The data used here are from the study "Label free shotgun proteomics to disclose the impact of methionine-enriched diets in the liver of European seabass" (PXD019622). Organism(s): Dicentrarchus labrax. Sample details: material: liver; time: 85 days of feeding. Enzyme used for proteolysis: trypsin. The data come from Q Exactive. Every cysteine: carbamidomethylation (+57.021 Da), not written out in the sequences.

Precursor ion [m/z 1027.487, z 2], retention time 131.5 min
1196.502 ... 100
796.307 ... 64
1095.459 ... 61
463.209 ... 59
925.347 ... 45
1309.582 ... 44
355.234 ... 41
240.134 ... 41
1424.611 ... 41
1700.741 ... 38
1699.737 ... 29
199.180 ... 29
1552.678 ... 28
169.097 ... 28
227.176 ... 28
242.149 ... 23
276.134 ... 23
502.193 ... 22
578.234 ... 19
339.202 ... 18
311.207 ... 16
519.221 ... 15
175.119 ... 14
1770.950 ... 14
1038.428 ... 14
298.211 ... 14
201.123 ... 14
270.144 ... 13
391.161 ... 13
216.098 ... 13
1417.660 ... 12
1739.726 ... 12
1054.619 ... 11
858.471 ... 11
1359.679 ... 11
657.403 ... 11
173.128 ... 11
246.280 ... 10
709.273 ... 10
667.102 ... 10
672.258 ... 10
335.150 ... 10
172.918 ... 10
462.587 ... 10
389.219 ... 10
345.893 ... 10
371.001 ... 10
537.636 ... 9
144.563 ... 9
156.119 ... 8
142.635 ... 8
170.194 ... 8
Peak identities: 1196.502 -> y10; 796.307 -> y6; 1095.459 -> y9; 463.209 -> y3; 925.347 -> y7; 1309.582 -> y11; 355.234 -> b3; 1424.611 -> y12; 1700.741 -> y14 iso1; 1699.737 -> y14; 199.180 -> a2; 1552.678 -> y13; 227.176 -> b2; 242.149 -> internal-LQ; 276.134 -> internal-QF; 578.234 -> y4; 519.221 -> internal-QFQD; 175.119 -> y1; 1038.428 -> y8; 391.161 -> internal-FQD; 858.471 -> b7; 709.273 -> y5; 335.150 -> y2; 389.219 -> internal-LQF
Assignment: LLQFQDLTGLESMDQCR
Est. probability: 99%
Formula: C86H140N24O30S2
Monoisotopic mass: 2052.9609 Da
Explained intensity: 67%
Cleavages seen: 15 of 16
Taxon: Dicentrarchus labrax
Neutral mass: 2052.959 Da
Stretches of unproven order: none